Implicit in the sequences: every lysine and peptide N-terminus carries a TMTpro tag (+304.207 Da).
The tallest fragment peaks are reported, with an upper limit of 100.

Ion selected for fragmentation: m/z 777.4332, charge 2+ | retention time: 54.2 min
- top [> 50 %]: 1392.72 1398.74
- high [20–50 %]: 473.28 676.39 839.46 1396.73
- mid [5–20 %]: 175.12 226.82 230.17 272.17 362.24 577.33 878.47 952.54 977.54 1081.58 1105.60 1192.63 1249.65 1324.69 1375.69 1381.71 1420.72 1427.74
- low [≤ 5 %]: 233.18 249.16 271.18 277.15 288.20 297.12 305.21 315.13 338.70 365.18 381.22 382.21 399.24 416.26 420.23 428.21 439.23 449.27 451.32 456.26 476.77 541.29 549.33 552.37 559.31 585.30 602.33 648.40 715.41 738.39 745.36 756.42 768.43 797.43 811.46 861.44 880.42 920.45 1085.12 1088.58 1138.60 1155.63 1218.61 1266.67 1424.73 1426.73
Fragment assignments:
175.12: y(1)
288.20: y(2)
416.26: y(3)
473.28: y(4)
602.33: y(5)
715.41: y(6)
878.47: y(7)
977.54: y(8)
1105.60: y(9)
1192.63: y(10)
362.24: b(1)
449.27: b(2)
577.33: b(3)
676.39: b(4)
839.46: b(5)
952.54: b(6)
1081.58: b(7)
1138.60: b(8)
1266.67: b(9)
271.18: y(2)-NH3
399.24: y(3)-NH3
456.26: y(4)-NH3
585.30: y(5)-NH3
861.44: y(7)-NH3
559.31: b(3)-H2O
549.33: a(3)
648.40: a(4)
811.46: a(5)
768.43: precursor-H2O++
297.12: internal EGQ-H2O
315.13: internal EGQ
428.21: internal IEGQ
305.21: tag ion
Best hit: GSQVYIEGQLR
Certainty: 99%
Runners-up: none
Mods: only the fixed ones | Precursor mass error: -1.0 ppm | Explained intensity: 39% | Cleavages seen: 10 of 10 | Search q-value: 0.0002 | Neutral mass: 1552.852 Da

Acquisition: The protein sample was treated with trypsin for digestion. The measurements were made on Orbitrap Fusion Lumos.